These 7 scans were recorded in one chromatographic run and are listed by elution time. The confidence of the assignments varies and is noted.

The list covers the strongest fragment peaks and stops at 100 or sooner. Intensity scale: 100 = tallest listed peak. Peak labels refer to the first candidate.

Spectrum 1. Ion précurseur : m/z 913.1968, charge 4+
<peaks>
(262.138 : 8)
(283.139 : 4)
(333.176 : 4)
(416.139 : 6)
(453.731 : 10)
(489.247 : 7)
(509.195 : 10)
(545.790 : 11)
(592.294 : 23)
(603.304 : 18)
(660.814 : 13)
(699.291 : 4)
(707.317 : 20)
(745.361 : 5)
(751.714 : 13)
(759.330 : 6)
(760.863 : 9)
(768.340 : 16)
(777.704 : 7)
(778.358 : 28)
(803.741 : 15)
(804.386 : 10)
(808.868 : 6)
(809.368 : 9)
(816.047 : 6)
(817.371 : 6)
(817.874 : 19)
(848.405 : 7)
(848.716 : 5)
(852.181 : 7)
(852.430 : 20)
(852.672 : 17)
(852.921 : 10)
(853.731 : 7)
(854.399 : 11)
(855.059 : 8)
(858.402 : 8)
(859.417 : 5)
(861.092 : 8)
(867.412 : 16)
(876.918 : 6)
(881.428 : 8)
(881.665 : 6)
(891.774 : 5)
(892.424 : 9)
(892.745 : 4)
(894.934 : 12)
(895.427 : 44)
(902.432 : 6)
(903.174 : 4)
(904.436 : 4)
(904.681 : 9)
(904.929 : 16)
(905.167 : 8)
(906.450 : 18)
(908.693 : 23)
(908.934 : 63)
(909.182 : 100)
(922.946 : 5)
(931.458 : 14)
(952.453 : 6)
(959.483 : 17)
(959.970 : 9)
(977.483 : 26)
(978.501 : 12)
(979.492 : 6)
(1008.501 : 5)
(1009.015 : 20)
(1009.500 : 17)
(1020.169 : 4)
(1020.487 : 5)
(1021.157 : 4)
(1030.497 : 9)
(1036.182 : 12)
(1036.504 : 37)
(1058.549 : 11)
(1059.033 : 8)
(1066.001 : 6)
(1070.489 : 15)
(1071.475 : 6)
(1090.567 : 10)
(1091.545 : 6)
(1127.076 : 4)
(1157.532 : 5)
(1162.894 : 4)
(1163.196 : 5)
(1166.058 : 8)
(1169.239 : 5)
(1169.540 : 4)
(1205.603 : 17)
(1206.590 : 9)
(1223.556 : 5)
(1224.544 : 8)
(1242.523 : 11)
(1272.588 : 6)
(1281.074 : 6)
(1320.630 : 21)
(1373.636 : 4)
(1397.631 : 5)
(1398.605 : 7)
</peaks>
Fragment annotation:
y2 262.14
y3 333.18
y6 592.29
y7 707.32
y8 778.36
y9 906.45
y9++ 453.73
y10 977.48
y10++ 489.25
y11 1090.57
y11++ 545.79
y12 1205.60
y12++ 603.30
y18++ 894.93
y20++ 1008.50
b4 416.14
b10 1070.49
b14 1397.63
b16++ 817.37
b19++ 979.49
b25+++ 853.73
y10-H2O 959.48
b8-NH3 809.37
b15-NH3++ 759.33
b16-NH3++ 808.87
b17-NH3++ 858.40
precursor-NH3++++ 908.69
b16++ iso1 817.87
Rank 1: EDGNKPGKEDGNGVHVVKPGDTVNDIAKAN(deam)GTTADK isolated at M+1 (65%); or something else (35%)

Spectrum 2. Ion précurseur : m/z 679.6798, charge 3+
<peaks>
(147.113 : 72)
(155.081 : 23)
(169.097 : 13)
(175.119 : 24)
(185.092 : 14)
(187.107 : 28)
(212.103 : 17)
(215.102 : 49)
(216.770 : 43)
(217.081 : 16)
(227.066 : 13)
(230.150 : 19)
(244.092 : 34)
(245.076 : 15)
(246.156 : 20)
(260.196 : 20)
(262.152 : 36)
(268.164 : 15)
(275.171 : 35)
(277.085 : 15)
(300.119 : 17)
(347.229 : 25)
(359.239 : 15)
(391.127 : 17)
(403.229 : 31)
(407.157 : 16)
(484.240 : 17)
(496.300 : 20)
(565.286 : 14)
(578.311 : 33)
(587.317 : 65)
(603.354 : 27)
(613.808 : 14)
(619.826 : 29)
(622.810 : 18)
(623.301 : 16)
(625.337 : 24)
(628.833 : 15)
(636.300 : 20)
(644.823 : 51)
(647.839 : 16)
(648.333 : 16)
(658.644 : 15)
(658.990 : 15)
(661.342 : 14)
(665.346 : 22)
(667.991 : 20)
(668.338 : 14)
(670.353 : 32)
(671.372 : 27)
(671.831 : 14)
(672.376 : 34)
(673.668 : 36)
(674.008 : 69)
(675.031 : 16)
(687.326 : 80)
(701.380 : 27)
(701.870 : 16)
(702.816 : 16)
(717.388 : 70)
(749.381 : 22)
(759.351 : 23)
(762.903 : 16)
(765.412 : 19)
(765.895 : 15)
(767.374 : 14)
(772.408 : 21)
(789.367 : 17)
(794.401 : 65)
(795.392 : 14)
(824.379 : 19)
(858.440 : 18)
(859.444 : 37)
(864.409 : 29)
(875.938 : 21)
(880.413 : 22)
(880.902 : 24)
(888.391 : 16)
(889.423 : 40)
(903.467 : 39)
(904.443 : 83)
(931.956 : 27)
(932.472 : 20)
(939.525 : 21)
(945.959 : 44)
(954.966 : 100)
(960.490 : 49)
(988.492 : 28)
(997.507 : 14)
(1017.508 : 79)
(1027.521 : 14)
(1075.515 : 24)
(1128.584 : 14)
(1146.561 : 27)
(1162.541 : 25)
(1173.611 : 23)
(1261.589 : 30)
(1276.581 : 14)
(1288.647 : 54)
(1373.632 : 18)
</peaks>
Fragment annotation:
y1 147.11
y2 260.20
y3 347.23
y11 1173.61
y11++ 587.32
y12 1288.65
y12++ 644.82
y13++ 701.38
y14++ 765.90
y15++ 794.40
y16++ 875.94
y17++ 904.44
y18++ 954.97
b2 230.15
b6 636.30
b7 749.38
b8 864.41
b15++ 789.37
b17++ 889.42
b18++ 945.96
y11-H2O++ 578.31
b17-H2O++ 880.41
b17-NH3++ 880.90
precursor-H2O+++ 673.67
precursor-NH3+++ 674.01
internal GYGE 407.16
Rank 1: KTGYGEIN(deam)GNAGEREISLK (99%)
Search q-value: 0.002
Order not shown by the fragments: G9-E15

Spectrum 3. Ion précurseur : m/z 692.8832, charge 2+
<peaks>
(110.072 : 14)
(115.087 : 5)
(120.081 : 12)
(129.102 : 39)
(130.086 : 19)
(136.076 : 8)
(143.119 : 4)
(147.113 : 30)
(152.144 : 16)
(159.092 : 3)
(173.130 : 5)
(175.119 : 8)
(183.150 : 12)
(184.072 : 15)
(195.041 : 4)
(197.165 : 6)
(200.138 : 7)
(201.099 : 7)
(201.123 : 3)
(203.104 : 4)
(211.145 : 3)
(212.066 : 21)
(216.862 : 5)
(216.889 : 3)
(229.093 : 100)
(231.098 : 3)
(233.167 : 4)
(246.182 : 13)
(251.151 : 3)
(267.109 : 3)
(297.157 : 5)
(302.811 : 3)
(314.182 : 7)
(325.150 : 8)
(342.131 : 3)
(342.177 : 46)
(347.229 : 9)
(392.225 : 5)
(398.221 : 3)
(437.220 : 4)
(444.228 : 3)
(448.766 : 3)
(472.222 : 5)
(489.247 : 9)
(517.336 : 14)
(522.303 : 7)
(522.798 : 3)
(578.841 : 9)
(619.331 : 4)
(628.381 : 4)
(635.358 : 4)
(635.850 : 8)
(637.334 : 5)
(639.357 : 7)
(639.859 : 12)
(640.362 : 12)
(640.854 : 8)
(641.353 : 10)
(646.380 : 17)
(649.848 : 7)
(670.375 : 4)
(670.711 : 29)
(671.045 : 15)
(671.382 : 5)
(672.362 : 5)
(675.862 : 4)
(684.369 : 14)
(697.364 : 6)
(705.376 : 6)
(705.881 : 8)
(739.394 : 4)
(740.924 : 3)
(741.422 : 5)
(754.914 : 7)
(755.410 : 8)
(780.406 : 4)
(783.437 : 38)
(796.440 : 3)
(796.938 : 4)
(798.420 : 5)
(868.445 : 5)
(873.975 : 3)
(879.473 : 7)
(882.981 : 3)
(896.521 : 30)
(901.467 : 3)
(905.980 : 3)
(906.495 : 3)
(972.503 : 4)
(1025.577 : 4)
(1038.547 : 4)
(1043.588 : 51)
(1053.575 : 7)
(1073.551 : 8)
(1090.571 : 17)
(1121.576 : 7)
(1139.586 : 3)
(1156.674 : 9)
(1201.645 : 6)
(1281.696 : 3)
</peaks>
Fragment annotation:
y1 147.11
y2 246.18
y3 347.23
y5 517.34
y6 646.38
y7 783.44
y7++ 392.23
y8 896.52
y8++ 448.77
y9 1043.59
y9++ 522.30
y10 1156.67
y10++ 578.84
b2 229.09
b3 342.18
b4 489.25
b6 739.39
b9 1038.55
b10 1139.59
y1-H2O 129.10
y1-NH3 130.09
y9-H2O 1025.58
b2-NH3 212.07
b3-NH3 325.15
b4-NH3 472.22
b10-H2O 1121.58
a2 201.10
a3 314.18
precursor-NH3++ 684.37
internal TV-CO 173.13
internal TV 201.12
internal LH 251.15
internal HE 267.11
internal FLH 398.22
H immonium 110.07
F immonium 120.08
Rank 1: NNIFLHEGLTVK (99%)
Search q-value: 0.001
Peptide ends: one end was not made by the enzyme
Order not shown by the fragments: G8-L9

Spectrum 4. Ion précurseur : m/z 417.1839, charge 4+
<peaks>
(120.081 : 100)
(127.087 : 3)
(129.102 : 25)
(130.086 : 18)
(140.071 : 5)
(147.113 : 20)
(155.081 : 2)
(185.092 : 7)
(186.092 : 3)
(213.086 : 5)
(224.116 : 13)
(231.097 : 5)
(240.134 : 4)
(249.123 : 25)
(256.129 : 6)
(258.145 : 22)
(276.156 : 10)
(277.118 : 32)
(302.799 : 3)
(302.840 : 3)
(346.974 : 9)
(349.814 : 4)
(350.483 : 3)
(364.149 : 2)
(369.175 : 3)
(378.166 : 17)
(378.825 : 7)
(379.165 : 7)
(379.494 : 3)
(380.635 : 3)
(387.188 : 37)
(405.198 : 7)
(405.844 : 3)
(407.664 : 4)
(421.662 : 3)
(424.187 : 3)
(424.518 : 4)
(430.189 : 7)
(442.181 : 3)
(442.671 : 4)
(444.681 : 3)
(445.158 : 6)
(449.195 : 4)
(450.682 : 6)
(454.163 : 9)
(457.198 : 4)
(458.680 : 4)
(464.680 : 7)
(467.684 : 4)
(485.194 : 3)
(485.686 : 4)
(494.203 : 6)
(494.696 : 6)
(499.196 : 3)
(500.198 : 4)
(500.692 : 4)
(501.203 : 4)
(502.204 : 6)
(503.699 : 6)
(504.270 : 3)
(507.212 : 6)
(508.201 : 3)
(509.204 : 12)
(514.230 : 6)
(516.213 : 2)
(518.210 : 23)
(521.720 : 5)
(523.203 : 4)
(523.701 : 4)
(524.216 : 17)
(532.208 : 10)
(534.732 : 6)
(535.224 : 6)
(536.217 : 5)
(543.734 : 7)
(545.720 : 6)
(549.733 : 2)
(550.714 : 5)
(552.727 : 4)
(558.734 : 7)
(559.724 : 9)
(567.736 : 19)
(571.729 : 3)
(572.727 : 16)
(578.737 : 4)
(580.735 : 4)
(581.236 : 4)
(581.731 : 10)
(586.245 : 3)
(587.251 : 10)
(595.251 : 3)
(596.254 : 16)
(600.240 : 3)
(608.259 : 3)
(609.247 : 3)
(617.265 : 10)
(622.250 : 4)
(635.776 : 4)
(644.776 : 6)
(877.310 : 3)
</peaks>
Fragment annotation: no ion series assigned
Rank 1: unidentified

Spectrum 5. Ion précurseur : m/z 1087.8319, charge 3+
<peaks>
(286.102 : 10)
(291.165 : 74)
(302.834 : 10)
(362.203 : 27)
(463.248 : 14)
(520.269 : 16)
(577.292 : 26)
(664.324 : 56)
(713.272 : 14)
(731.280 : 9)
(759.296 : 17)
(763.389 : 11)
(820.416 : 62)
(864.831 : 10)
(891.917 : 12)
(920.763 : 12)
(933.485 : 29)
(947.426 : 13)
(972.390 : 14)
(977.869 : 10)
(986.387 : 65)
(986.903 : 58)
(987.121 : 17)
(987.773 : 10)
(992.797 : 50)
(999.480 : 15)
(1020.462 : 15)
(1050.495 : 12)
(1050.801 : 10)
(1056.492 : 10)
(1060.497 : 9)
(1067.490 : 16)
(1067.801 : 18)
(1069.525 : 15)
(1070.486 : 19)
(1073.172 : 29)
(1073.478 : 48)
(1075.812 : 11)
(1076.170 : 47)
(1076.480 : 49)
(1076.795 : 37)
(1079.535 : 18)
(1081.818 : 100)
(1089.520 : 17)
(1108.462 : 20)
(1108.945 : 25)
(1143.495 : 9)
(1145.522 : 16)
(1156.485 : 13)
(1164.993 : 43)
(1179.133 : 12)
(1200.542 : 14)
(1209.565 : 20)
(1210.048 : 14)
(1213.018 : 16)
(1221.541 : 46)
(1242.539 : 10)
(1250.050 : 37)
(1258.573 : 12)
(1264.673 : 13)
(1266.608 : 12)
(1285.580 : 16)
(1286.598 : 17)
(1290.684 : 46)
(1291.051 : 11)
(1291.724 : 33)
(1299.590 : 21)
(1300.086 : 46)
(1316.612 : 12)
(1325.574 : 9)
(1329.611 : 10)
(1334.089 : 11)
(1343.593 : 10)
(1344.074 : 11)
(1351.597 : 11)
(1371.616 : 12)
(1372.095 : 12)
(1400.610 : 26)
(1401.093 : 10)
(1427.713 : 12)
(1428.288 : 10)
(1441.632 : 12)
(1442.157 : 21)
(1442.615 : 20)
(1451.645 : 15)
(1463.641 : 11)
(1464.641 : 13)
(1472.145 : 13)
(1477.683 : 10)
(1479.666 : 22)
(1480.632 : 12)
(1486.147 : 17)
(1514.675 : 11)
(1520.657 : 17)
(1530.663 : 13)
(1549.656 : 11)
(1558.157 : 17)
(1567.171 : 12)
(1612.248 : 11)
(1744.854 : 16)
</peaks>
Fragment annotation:
y3 291.17
y4 362.20
y5 463.25
y6 520.27
y7 577.29
y8 664.32
y9 763.39
y10 820.42
y11 933.49
y14 1290.68
y19 1744.85
y22++ 1069.53
b13++ 759.30
b18++ 986.39
b20++ 1108.46
b21++ 1164.99
b22++ 1221.54
b23++ 1250.05
b24++ 1299.59
b26++ 1371.62
b29++ 1486.15
b18-NH3++ 977.87
b21-NH3++ 1156.49
b22-NH3++ 1213.02
b24-NH3++ 1291.05
b25-H2O++ 1334.09
b28-H2O++ 1441.63
b28-NH3++ 1442.16
b30-H2O++ 1520.66
b31-NH3++ 1549.66
precursor-H2O+++ 1081.82
b24++ iso1 1300.09
Rank 1: AGDSEQT(ph)LQNHQQPNGGEPFLIGVSGGTASGK (45%); or AGDS(ph)EQTLQNHQQPNGGEPFLIGVSGGTASGK (35%); or something else (20%)
Same sequence; the site is what is uncertain.

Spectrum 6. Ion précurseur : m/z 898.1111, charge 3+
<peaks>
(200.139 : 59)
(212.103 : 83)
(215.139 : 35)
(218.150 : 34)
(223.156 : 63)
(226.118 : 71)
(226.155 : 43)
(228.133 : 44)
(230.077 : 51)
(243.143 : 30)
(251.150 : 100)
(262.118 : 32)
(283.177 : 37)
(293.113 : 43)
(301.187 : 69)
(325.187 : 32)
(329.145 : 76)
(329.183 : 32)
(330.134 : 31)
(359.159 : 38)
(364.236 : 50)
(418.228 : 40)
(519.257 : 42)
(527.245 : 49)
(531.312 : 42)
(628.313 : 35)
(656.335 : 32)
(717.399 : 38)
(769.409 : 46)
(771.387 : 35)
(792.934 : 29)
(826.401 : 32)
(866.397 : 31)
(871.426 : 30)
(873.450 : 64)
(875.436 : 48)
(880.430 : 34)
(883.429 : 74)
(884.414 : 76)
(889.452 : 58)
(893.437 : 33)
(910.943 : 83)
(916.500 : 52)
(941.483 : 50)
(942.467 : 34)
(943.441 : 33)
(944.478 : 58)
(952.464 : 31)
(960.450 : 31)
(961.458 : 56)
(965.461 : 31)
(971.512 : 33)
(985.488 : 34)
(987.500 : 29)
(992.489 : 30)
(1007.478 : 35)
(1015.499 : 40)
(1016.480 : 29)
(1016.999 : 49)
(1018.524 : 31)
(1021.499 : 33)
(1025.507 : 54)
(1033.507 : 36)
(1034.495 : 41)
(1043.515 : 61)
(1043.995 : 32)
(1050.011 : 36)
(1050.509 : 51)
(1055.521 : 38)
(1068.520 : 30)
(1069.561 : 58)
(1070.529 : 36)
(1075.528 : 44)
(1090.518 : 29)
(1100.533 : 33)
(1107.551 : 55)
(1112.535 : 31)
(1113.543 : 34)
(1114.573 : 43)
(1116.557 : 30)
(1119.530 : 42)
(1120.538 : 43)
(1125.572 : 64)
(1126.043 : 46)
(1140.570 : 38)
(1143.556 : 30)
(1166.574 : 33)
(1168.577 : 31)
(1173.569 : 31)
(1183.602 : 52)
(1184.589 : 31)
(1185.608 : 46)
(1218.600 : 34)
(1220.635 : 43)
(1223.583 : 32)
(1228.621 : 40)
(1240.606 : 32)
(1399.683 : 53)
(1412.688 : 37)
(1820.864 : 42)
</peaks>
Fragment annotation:
y5 717.40
y7 889.45
y9 1119.53
y10 1218.60
y16 1820.86
y16++ 910.94
y17++ 961.46
y19++ 1075.53
y20++ 1126.04
b2 230.08
b3 329.15
b7 771.39
y7-H2O 871.43
y18-H2O++ 1017.00
y21-H2O++ 1173.57
b9-NH3 952.46
b12-H2O 1240.61
b21-NH3++ 1107.55
y9 iso1 1120.54
Rank 1: NDVITVQ(deam)TPAFAESVTEGDVRWEK (70%); or NDVITVQTPAFAESVTEGDVRWEK isolated at M+1 (10%); or something else (20%)
A deamidated peptide is hard to tell from a heavier isotope of the unmodified one.

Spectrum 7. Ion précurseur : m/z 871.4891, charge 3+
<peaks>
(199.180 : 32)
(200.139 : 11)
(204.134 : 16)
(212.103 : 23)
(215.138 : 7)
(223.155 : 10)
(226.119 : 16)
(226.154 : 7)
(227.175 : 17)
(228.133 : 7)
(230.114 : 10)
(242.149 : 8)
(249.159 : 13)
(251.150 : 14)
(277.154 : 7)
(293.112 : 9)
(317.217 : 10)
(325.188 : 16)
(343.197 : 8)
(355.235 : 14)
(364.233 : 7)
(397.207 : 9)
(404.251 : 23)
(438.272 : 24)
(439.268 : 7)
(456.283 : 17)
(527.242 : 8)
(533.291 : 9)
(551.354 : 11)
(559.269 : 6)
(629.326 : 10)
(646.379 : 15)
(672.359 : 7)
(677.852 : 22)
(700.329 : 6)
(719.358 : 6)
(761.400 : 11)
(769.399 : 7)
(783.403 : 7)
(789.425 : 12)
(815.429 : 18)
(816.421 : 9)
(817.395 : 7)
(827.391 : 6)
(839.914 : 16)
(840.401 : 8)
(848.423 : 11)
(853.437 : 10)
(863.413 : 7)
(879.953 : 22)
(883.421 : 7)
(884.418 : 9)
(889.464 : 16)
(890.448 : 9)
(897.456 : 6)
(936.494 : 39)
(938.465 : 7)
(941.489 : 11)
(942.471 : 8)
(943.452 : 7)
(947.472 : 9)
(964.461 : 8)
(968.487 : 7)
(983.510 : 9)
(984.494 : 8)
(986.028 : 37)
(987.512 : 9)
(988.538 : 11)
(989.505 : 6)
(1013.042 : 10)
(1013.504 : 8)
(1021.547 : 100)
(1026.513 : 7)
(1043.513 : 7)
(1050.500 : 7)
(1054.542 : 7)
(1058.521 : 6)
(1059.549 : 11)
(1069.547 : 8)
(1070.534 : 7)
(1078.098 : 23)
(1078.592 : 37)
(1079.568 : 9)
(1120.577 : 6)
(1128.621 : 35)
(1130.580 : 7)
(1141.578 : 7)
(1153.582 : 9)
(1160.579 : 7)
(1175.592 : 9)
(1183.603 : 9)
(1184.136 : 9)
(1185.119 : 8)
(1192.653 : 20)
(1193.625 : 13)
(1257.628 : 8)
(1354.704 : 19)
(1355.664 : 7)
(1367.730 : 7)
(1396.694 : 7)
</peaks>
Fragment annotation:
y2 204.13
y3 317.22
y4 404.25
y5 533.29
y6 646.38
y7 761.40
y8 889.46
y9 988.54
y10 1059.55
y15++ 815.43
y16++ 879.95
y17++ 936.49
y18++ 986.03
y19++ 1021.55
y20++ 1078.10
y21++ 1128.62
y22++ 1192.65
b2 227.18
b3 355.24
b4 456.28
y12-NH3 1257.63
y12-NH3++ 629.33
y19-NH3++ 1013.04
y22-NH3++ 1184.14
b4-H2O 438.27
b5-H2O 551.35
a2 199.18
internal VQ-CO 200.14
internal QT-H2O 212.10
internal TI 215.14
internal VQ 228.13
internal QT 230.11
internal LQ 242.15
internal LQT-H2O 325.19
internal LQT 343.20
y20++ iso1 1078.59
Rank 1: LLQTIAVLEAQRSQAVQDLESLGK isolated at M+2 (99%)
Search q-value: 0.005
Order not shown by the fragments: A10-Q14, G23-K24

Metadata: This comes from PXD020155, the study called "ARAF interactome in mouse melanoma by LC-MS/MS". Source species: Mus musculus. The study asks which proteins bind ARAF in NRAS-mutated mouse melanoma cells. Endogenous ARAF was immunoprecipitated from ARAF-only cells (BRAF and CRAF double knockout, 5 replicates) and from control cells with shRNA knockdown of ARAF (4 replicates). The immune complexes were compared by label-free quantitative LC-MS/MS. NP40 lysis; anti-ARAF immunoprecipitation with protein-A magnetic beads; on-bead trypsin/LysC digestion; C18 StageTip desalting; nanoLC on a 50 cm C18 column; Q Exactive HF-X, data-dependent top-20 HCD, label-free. Sample conditions: strain: NRAS-mutated mouse melanoma cells; material: cultured melanoma cells; medium: HAM F-12 with 10% fetal bovine serum; extract: anti-ARAF immunoprecipitation, on-bead tryptic digest. Digest: trypsin. Run on Q Exactive HF-X, fragmented with HCD.